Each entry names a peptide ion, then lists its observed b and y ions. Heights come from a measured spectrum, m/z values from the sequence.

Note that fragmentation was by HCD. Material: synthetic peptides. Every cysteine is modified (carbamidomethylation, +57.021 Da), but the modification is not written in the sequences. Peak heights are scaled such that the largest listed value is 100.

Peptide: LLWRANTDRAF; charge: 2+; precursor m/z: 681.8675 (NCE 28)
393.224   100 y3, 563.809   93 b9^2
970.510   92 b8, 599.328   56 b10^2
166.086   44 y1, 794.379   40 y7
227.175   19 b2, 568.783   15 y9^2
237.123   12 y2

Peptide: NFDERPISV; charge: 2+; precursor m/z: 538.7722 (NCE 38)
815.426   100 y7, 700.399   79 y6
205.118   39 y2, 118.086   23 y1
571.356   19 y5, 415.255   12 y4
962.494   11 y8, 262.119   10 b2
662.289   8 b5, 872.426   4 b7
759.342   3 b6, 377.146   3 b3
959.458   2 b8, 318.202   1 y3

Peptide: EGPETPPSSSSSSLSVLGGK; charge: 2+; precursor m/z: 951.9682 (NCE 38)
695.365   100 y15^2, 1389.722   89 y15
261.156   63 y3, 374.240   61 y4
1292.669   40 y14, 284.124   39 b3
560.340   38 y6, 204.134   26 y2
1195.616   21 y13, 646.838   20 y14^2
1108.584   17 y12, 760.456   16 y8
473.308   16 y5, 147.113   15 y1
1021.552   15 y11, 847.488   15 y9
934.520   14 y10, 673.424   14 y7
187.071   9 b2, 514.214   8 b5
413.167   5 b4